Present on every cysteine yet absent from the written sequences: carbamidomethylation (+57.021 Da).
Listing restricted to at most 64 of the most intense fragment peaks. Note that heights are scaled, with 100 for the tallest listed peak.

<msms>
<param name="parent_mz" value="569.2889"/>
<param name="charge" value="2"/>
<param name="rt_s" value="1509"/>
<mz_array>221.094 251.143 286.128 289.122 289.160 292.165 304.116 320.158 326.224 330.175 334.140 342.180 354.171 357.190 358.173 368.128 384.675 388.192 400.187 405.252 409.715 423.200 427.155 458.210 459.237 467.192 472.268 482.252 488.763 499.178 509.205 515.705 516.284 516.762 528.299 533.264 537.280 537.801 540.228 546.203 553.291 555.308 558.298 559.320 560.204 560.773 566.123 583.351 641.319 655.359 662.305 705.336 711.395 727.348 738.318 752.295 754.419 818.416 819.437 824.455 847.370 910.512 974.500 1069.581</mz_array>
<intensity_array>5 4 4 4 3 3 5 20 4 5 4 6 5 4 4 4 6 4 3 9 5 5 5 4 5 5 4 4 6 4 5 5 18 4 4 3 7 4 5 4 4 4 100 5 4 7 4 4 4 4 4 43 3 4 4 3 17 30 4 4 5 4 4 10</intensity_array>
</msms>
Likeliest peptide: YGVLM(ox)PNTAR
Posterior probability: 0.99
Modifications: oxidation on M5
Elemental formula: C49H80N14O15S
Monoisotopic mass: 1136.5648 Da
Matched intensity: 53%
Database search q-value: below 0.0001
Residues whose order the peaks leave open: P6-R10
Assigned peaks: 558.30 (y5), 705.34 (y6 +M(ox)), 818.42 (y7 +L), 409.72 (y7^2+), 974.50 (y9 +GV), 221.09 (b2 +YG), 320.16 (b3 +V), 330.18 (y3-NH3), 754.42 (y7-CH4SO), 910.51 (y9-CH4SO), 516.28 (b5-CH4SO), 292.17 (a3), 560.77 (p-NH3^2+)

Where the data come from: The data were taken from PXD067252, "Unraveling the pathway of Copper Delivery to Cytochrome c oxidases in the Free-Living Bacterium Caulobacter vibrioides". Material from Caulobacter vibrioides NA1000 was analysed. The sample: strain: NA1000; material: whole cells. Protease: trypsin. Run on timsTOF Pro.